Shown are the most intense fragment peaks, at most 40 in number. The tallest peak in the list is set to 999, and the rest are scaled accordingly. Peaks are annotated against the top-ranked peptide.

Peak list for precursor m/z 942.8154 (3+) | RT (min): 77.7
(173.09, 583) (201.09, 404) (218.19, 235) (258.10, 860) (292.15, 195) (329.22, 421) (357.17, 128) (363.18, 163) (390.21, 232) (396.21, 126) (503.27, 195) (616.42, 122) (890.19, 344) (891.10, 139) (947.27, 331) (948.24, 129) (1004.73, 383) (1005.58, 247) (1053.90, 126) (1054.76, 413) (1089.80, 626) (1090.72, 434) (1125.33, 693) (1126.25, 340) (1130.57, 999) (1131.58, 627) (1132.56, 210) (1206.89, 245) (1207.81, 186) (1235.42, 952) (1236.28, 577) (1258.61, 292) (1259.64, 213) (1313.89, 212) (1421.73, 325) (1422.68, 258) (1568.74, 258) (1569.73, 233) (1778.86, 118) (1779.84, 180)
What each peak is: 1130.57 = y11, 1235.42 = y23²⁺, 258.10 = b3, 1125.33 = y21²⁺, 1131.58 = y11 iso1, 1089.80 = y20²⁺, 173.09 = a2, 329.22 = a4, 1054.76 = y19²⁺, 201.09 = b2, 1004.73 = y18²⁺ or b19²⁺, 890.19 = y16²⁺, 947.27 = y17²⁺, 1421.73 = y13, 1258.61 = y12 or b13, 1568.74 = b15 or y14, 1422.68 = y13 iso1, 1206.89 = y22²⁺, 218.19 = y2, 390.21 = y4, 1313.89 = y25²⁺, 503.27 = y5, 357.17 = b4, 396.21 = b5-H2O, 616.42 = y6, 1778.86 = y16
Best candidate: SLGVGYAAVDN(deam)PIFYKPNTAMLLGDAK
Chance of being right: 0.55
Alternative assignments: SLGVGYAAVDNPIFYKPN(deam)TAMLLGDAK 0.30
The peaks do not settle the modification site.
Source protein: NAD(P) transhydrogenase, mitochondrial (NNT, Q13423) | Protein positions: 1044-1070

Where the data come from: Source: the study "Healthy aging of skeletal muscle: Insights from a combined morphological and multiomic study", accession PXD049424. The sample material stems from Homo sapiens. The sample: material: skeletal muscle biopsy; clinical group: healthy (no neuromuscular disorder); extract: whole tissue protein lysate, tryptic digest. enzyme=trypsin. Mass spectrometer Orbitrap Fusion Lumos, fragmentation HCD. Fragment masses are of low resolution, good to about 0.5 m/z.